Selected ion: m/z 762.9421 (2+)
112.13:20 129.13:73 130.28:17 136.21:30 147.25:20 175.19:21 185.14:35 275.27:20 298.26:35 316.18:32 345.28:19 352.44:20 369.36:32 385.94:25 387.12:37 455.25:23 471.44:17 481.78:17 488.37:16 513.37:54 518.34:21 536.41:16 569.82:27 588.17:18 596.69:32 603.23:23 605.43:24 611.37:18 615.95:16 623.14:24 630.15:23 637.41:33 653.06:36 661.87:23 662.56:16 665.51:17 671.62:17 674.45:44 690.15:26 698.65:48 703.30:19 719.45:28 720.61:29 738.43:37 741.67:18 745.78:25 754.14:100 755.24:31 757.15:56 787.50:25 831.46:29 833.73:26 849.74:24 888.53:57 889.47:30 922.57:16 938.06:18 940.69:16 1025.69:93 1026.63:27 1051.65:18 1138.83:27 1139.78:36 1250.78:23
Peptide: TTLALHTIAEAQKK
Assignment confidence: high, 99%
Formula: C67H117N19O21; Share of listed intensity explained: 51%; Bonds covered: 11 of 13; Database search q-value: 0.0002; Source protein: Protein RecA (recA, A0A1S1P431); Protein positions: 89-102; Observed mass: 1523.870 Da; Residues the ladder does not order: A11-Q12
Peak labels:
m/z 129.13: y1-H2O
m/z 147.25: y1
m/z 175.19: a2
m/z 185.14: b2-H2O
m/z 275.27: y2
m/z 298.26: b3-H2O
m/z 316.18: b3
m/z 387.12: b4
m/z 513.37: y9++
m/z 569.82: y10++
m/z 603.23: y5
m/z 605.43: y11++
m/z 637.41: b6
m/z 661.87: y12++
m/z 674.45: y6
m/z 690.15: b13++
m/z 738.43: b7
m/z 754.14: p-H2O++
m/z 787.50: y7
m/z 888.53: y8
m/z 889.47: y8 iso1
m/z 922.57: b9
m/z 1025.69: y9
m/z 1026.63: y9 iso1
m/z 1051.65: b10
m/z 1250.78: b12

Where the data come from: Biological source: Methylorubrum extorquens PA1. Recorded for this sample: strain: PA1; material: bacterial cells. The peptides result from digestion with trypsin. The fragmentation method was HCD, and the measurements were made on Orbitrap Fusion. Fragments were measured at unit resolution, so match them within 0.5 m/z.